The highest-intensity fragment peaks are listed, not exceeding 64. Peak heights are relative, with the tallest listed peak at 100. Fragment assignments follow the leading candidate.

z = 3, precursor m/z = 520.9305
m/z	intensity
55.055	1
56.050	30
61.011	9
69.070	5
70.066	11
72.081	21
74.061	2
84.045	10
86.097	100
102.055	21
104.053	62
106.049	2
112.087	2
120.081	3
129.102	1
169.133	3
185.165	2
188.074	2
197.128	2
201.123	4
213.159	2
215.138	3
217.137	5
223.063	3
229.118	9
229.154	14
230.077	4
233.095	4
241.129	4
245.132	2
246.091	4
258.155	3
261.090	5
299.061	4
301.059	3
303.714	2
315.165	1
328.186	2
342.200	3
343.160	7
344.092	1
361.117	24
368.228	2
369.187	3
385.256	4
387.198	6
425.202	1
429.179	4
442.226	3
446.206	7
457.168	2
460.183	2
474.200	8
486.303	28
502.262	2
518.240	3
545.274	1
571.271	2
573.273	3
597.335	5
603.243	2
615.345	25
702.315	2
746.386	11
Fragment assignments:
ion	m/z
y2	229.15
y3	385.26
y4	486.30
y5	615.35
y6	746.39
b2	246.09
b3	361.12
b4	474.20
b5	573.27
b6	702.32
y3-NH3	368.23
y5-H2O	597.34
b3-NH3	344.09
a4	446.21
a5	545.27
internal IV-CO	185.17
internal DI-CO	201.12
internal IV	213.16
internal IM-CO	217.14
internal DI	229.12
internal ND	230.08
internal ME-CO	233.10
internal IM	245.13
internal TR	258.16
internal ME	261.09
internal DIV	328.19
internal IVE	342.20
internal NDI	343.16
internal ETR-H2O	369.19
internal ETR	387.20
internal NDIV	442.23
internal METR	518.24
imm P	70.07
imm V	72.08
imm T	74.06
imm E-H2O	84.05
imm L/I	86.10
imm E	102.06
imm M	104.05
imm R-NH3	112.09
Interpretation: MNDIVEIMETRPL
Reliability: 99%
PTMs: none
Calculated monoisotopic mass: 1559.7688 Da
Precursor mass error: +0.6 ppm
Share of listed intensity explained: 82%
Bond coverage: 10 of 12
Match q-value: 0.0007
Organism: Fructobacillus tropaeoli
Observed mass: 1559.770 Da

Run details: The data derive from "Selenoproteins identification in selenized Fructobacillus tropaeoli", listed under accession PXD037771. Sample from Fructobacillus tropaeoli. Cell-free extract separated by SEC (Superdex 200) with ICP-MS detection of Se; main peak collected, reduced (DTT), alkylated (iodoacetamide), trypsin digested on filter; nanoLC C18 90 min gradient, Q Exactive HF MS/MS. Experimental condition: strain: CRL 2034; material: cell-free extract; medium: MRSf; time: 24 h growth; extract: size-exclusion chromatography selenium peak fraction, trypsin digest. Cleavage enzyme: trypsin. Mass spectrometer: Q Exactive HF. Fragmentation method: HCD.